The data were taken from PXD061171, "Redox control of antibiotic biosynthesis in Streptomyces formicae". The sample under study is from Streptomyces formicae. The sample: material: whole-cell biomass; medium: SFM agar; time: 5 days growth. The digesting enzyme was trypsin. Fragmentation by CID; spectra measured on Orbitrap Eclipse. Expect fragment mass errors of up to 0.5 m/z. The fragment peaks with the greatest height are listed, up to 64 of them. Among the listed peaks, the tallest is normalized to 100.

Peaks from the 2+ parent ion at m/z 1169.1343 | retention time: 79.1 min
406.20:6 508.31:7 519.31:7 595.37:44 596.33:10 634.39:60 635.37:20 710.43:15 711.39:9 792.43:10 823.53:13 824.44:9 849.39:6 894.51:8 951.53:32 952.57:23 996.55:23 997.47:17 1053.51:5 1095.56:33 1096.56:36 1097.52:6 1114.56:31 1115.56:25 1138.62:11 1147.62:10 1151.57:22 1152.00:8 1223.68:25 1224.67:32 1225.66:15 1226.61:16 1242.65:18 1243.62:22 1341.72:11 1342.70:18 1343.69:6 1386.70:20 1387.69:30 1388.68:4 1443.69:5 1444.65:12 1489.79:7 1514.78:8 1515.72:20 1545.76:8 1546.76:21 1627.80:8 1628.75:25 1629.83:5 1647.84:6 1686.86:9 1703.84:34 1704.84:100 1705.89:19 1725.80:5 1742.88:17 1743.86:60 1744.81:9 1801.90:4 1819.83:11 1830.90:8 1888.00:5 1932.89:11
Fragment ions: y2 +GK[TMTpro] 508.31 | y3 +S 595.37 | y4 +D 710.43 | y5 +L 823.53 | y6 +A 894.51 | y7 +G 951.53 | y8 +Y 1114.56 | y9 +Q 1242.65 | y10 +V 1341.72 | y12 +GF 1545.76 | y14 +GT 1703.84 | b1 +[TMTpro]-T 406.20 | b2 +L 519.31 | b3 +D 634.39 | b5 +GT 792.43 | b6 +G 849.39 | b7 +F 996.55 | b8 +V 1095.56 | b9 +Q 1223.68 | b10 +Y 1386.70 | b11 +G 1443.69 | b12 +A 1514.78 | b13 +L 1627.80 | b14 +D 1742.88 | y9-H2O 1224.67 | y13-H2O 1628.75 | y14-NH3 1686.86 | b14-NH3 1725.80 | y3 iso1 596.33 | b3 iso1 635.37 | y4 iso1 711.39 | y7 iso1 952.57 | b7 iso1 997.47 | y8 iso1 1115.56
Candidate: [TMTpro]-TLDGTGFVQYGALDSGK[TMTpro]
Confidence in the match: very high
Chemical formula: C92[13C]14H167N21[15N]4O33; Calculated mass: 2336.2509 Da; Share of listed intensity explained: 55%; Bonds covered: 14 of 16; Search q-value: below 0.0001; Source protein: Cholesterol esterase (KY5_5546, A0A291QGF0); Measured neutral mass: 2336.254 Da; Order not fixed by the main ion series: G4-T5, G16-K17